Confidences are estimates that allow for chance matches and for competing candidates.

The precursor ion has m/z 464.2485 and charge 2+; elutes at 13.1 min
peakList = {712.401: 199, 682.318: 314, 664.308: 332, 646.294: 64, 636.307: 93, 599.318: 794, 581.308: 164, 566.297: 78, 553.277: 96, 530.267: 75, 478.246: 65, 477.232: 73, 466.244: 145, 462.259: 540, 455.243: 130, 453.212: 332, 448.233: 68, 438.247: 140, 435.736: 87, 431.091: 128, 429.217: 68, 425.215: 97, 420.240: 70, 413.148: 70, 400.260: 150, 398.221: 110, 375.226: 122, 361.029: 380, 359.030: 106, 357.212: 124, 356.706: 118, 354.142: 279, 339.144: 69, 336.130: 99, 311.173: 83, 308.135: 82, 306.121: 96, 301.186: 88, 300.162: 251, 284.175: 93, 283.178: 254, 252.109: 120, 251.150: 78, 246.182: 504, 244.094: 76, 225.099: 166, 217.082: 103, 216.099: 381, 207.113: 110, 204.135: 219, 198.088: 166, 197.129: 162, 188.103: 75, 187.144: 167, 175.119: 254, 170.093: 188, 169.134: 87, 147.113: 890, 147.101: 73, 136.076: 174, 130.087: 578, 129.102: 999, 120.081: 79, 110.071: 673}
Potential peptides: {"GGTIHSEVK": "confident"}
Mods: none; Calculated monoisotopic mass: 926.4821 Da; Intensity explained: 70%; Bond coverage: 7 of 8; Source protein: rRNA biogenesis protein RRP5 (Rrp5, Q9VC94); Species: Drosophila melanogaster; Observed mass: 926.482 Da
Fragment matches: 147.11 = y(1); 246.18 = y(2); 375.23 = y(3); 462.26 = y(4); 599.32 = y(5); 300.16 = y(5)++; 712.40 = y(6); 356.71 = y(6)++; 435.74 = y(8)++; 216.10 = b(3); 466.24 = b(5); 553.28 = b(6); 682.32 = b(7); 129.10 = y(1)-H2O; 130.09 = y(1)-NH3; 357.21 = y(3)-H2O; 581.31 = y(5)-H2O; 398.22 = y(7)-H2O++; 198.09 = b(3)-H2O; 311.17 = b(4)-H2O; 448.23 = b(5)-H2O; 664.31 = b(7)-H2O; 188.10 = a(3); 438.25 = a(5); 455.24 = precursor-H2O++; 217.08 = int SE; 225.10 = int HS; 251.15 = int IH; 336.13 = int HSE-H2O; 354.14 = int HSE; 453.21 = int HSEV; 110.07 = imm(H)

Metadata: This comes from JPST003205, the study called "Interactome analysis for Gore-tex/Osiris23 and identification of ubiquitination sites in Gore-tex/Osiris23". Source species: Drosophila melanogaster. Conditions of this sample: strain: Schneider 2 (S2) cells; material: cultured cells; medium: Sf-900II serum-free medium. Proteins were subjected to digestion with trypsin.